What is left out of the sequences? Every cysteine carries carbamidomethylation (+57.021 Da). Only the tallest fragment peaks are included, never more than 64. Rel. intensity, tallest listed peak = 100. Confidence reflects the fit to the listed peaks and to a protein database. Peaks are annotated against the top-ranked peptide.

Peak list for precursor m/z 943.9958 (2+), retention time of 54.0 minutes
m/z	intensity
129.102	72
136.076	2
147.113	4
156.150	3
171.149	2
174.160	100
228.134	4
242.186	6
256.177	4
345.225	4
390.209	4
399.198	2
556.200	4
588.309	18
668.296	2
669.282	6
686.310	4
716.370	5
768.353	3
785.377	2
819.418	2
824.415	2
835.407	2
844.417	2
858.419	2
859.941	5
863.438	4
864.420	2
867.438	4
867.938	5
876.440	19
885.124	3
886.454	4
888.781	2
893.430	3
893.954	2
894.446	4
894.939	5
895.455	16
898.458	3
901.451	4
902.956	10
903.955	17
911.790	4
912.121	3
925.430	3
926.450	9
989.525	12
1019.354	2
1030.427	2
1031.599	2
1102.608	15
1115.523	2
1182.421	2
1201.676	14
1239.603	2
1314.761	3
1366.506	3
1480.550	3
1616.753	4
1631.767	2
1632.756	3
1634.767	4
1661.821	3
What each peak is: 129.102 -> y1-H2O, 876.440 -> y10, 1102.608 -> y12, 1201.676 -> y13, 989.525 -> y11, 669.282 -> b7-NH3, 686.310 -> b7, 147.113 -> y1, 556.200 -> b6-NH3, 228.134 -> internal-IGG, 1314.761 -> y14, 768.353 -> b8-NH3, 898.458 -> b9, 668.296 -> b7-H2O, 785.377 -> b8, 399.198 -> internal-NGNI, 819.418 -> y9
Best candidate: SAENGNIVIIGGGDTATVAK
Est. probability: 0.90
Modifications: none | Elemental formula: C79H135N23O30 | Monoisotopic mass: 1885.9745 Da | Error: +1.3 ppm | Bond coverage: 7 of 19 | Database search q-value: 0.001 | Source protein: Phosphoglycerate kinase (PGK1, P46273) | Residues: 361-380 | Residues the ladder does not order: S1-N6, G12-A19

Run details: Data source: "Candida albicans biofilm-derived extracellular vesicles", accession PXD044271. Organism of origin: Candida albicans. Recorded for this sample: strain: SC5314; material: biofilm-derived extracellular vesicles; medium: RPMI 1640 with HEPES; time: 48 h biofilm growth. Digestion: trypsin. These spectra were measured on Q Exactive HF.